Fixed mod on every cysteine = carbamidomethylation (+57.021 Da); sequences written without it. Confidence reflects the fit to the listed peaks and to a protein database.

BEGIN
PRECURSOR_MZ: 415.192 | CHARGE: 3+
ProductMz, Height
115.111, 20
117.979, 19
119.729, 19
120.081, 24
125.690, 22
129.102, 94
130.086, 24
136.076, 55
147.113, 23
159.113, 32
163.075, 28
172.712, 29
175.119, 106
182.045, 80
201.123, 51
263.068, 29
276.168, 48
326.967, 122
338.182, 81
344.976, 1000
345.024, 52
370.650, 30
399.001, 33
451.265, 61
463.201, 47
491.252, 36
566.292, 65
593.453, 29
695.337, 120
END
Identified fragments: 175.119 -> y1 +R, 338.182 -> y2 +Y, 451.265 -> y3 +L, 566.292 -> y4 +D, 695.337 -> y5 +E, 491.252 -> y8^2+ +TGK, 263.068 -> b2 +DM(+15.99), 136.076 -> immonium Y
Sequence: DM(+15.99)TGKEDLYR
Probability correct: 99%
Mods: oxidation on M2
Formula: C51H82N14O20S
Calculated monoisotopic mass: 1242.5551 Da
Cleavages seen: 6 of 9
Observed mass: 1242.554 Da

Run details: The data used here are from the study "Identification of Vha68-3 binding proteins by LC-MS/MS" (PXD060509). The specimen is from Drosophila melanogaster. Sample conditions: strain: S2 cell line; material: cells; extract: anti-HA immunoprecipitate, in-gel digest. Digestion protease: trypsin. MS used: Orbitrap Fusion Lumos. These are deconvoluted peaks, so an ion of higher charge, the precursor included, can appear at its 1+ m/z.